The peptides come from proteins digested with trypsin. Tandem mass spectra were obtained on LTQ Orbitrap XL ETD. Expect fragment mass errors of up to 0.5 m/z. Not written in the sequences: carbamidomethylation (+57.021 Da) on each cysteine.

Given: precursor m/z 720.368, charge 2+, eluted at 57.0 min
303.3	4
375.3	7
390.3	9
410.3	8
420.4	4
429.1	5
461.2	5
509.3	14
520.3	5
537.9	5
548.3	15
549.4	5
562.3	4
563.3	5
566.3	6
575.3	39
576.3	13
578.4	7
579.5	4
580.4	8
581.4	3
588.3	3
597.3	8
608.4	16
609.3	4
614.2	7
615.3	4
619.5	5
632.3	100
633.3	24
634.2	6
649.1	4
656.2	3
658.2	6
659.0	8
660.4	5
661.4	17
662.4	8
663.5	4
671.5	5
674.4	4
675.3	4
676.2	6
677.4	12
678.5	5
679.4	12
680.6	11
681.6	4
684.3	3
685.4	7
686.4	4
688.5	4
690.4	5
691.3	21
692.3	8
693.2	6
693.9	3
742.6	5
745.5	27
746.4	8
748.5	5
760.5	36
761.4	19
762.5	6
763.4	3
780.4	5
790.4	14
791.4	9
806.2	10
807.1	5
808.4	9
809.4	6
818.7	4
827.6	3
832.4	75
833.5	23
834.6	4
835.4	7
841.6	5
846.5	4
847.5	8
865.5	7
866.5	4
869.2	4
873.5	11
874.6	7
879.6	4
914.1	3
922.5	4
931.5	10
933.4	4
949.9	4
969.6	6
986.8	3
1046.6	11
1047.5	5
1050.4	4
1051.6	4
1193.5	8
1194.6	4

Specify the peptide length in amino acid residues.
It contains 14 residues.

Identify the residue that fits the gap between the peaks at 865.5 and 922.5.
Gap: 57.0 | Match: glycine (G) | Residue mass: 57.0

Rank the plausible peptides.
VFFDVSIGGQSAGR (almost certain, 99%)

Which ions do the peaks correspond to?
y3 (303.3); y4 (390.3); b4 (509.3); y6 (575.3); y6 13C (576.3); a5 (580.4); y12 2+ (597.3); b5 (608.4); b5 13C (609.3); y7 (632.3); y7 13C (633.3); b6-H2O (677.4); b6-H2O 13C (678.5); y8 (745.5); y8 13C (746.4); b7-H2O (790.4); b7 (808.4); y9 (832.4); y9 13C (833.5); b8-H2O (847.5); b8 (865.5); b8 13C (866.5); b9 (922.5); y10 (931.5); y11 (1046.6); y11 13C (1047.5)